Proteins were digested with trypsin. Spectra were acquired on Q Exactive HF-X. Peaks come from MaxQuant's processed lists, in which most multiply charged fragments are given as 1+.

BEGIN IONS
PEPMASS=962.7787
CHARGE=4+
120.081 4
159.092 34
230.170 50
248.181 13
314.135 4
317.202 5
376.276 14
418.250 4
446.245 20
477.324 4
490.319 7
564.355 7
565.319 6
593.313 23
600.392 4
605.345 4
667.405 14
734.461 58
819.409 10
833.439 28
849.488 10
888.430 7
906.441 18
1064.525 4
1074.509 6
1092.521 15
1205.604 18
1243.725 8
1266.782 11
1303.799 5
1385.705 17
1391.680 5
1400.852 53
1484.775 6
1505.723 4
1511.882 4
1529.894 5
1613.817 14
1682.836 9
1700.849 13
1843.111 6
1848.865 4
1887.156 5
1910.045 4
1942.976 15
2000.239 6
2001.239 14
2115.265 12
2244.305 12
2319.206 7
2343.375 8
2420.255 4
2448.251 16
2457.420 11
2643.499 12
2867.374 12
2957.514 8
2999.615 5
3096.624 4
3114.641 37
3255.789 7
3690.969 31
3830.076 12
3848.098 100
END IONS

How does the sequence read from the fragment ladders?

The neutral mass is 3847.086 Da for the 4+ precursor at m/z 962.7787.

y ladder, starting at 19.018 for water plus a proton, read from the C-terminus:
y1 376.276: +357.258 = K(+229.16)
y2 477.324: +101.048 = T
y3 564.355: +87.031 = S
y5 734.461: +170.106 = a mass that would fit A + V, or G + L/I
y6 849.488: +115.027 = tentatively D
y8 1303.799: +454.311 = a mass that would fit K(+229.16) + P
y9 1400.852: +97.053 = P
y10 1529.894: +129.042 = E
y11 1887.156: +357.262 = K(+229.16)
y12 2000.239: +113.083 = L/I
y13 2115.265: +115.026 = D
y14 2244.305: +129.040 = E
y15 2343.375: +99.070 = V
y16 2457.420: +114.045 = N
y17 2643.499: +186.079 = W
y(n) 3255.789: +612.290 = an unassigned stretch
MH+ exceeds the last y ion by 592.30, corresponding to an unassigned stretch

b-ion ladder, read starting at the N-terminus, from a single proton (1.007):
b1 317.202: +316.195 = S with the terminal +229.16
b2 446.245: +129.043 = E
b3 593.313: +147.068 = F
b5 819.409: +226.096 = a mass that would fit E + P
b6 906.441: +87.032 = S
b7 1092.521: +186.080 = W
b8 1205.604: +113.083 = L/I
b9 1391.680: +186.076 = W
b10 1505.723: +114.043 = N
b(n) 1848.865: +343.142 = an unassigned stretch
b(n) 2319.206: +470.341 = a mass that would fit K(+229.16) + L/I
b(n) 2448.251: +129.045 = E
b(n) 2999.615: +551.364 = an unassigned stretch
b(n) 3114.641: +115.026 = tentatively D

Reading, N- to C-terminus: (+229.16)-SEF[gap 226.096]SWLWNVEDLK(+229.16)EP[gap 454.311][gap 115.026][gap 170.106]STK(+229.16) (unresolved stretches are given as masses). L is written for L/I.

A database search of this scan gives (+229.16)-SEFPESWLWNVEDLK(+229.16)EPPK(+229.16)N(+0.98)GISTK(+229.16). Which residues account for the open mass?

- PE: calculated 226.095, observed 226.096
- PK(+229.16): calculated 454.311, observed 454.311
- N(+0.98): calculated 115.027, observed 115.026
- GI: calculated 170.106, observed 170.106
The peptide's calculated mass is 3847.086 Da.

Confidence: 99%
Peak labels:
ion	m/z
immonium F	120.081
immonium W	159.092
cleaved tag	230.170
int PES	314.135
b1	317.202
y1	376.276
a2	418.250
b2	446.245
y2	477.324
y3	564.355
a3	565.319
b3	593.313
int LK(+229.16)E	600.392
y5	734.461
b5	819.409
y6	849.488
b6-H2O	888.430
b6	906.441
a7	1064.525
b7-H2O	1074.509
b7	1092.521
b8	1205.604
y8	1303.799
b9	1391.680
y9	1400.852
b10	1505.723
y10-H2O	1511.882
y10	1529.894
b13	1848.865
y11	1887.156
y12	2000.239
y12 isotope	2001.239
y13	2115.265
y14	2244.305
b15	2319.206
y15	2343.375
a16	2420.255
b16	2448.251
y16	2457.420
y17	2643.499
b19	2999.615
b20-H2O	3096.624
b20	3114.641
y22	3255.789
precursor	3848.098